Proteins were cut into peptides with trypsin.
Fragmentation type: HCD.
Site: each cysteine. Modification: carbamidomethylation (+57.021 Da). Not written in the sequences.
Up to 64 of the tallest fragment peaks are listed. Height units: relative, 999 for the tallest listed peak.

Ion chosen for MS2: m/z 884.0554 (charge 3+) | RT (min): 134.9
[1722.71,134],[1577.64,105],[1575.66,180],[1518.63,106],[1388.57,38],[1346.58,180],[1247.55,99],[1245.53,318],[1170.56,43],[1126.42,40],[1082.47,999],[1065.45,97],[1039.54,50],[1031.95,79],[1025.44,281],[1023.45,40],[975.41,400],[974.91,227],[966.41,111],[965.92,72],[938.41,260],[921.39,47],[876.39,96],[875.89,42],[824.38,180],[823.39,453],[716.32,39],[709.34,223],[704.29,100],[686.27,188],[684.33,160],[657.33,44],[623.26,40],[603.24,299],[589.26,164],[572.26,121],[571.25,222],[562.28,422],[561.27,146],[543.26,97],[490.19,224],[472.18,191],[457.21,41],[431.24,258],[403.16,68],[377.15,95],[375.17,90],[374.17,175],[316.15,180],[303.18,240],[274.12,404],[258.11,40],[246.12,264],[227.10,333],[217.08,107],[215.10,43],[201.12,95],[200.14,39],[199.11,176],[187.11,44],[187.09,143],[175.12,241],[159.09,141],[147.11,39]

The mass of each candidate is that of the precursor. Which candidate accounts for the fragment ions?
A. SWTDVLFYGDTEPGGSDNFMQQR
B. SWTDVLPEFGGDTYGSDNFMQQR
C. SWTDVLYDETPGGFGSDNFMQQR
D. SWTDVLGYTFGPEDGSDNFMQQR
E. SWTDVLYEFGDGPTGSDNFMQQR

SWTDVLPEFGGDTYGSDNFMQQR (B).

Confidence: 99%
Labelled peaks:
mz,ion
159.09,W immonium
175.12,y1
187.11,internal DV-28
199.11,internal PE-28
215.10,internal DV
217.08,internal TD
227.10,internal PE
246.12,a2
274.12,b2
303.18,y2
316.15,internal TDV
374.17,internal PEF
375.17,b3
377.15,internal DNF
403.16,internal WTD
431.24,y3
472.18,b4-18
490.19,b4
561.27,a5
562.28,y4
571.25,b5-18
589.26,b5
603.24,internal PEFGGD
623.26,y10^2
684.33,b6-18
709.34,y5
823.39,y6
921.39,y7-17
938.41,y7
965.92,y17-18^2
966.41,y17-17^2
974.91,y17^2
975.41,y17^2 iso1
1025.44,y8
1065.45,y9-17
1082.47,y9
1245.53,y10
1346.58,y11
1518.63,y13
1575.66,y14
1722.71,y15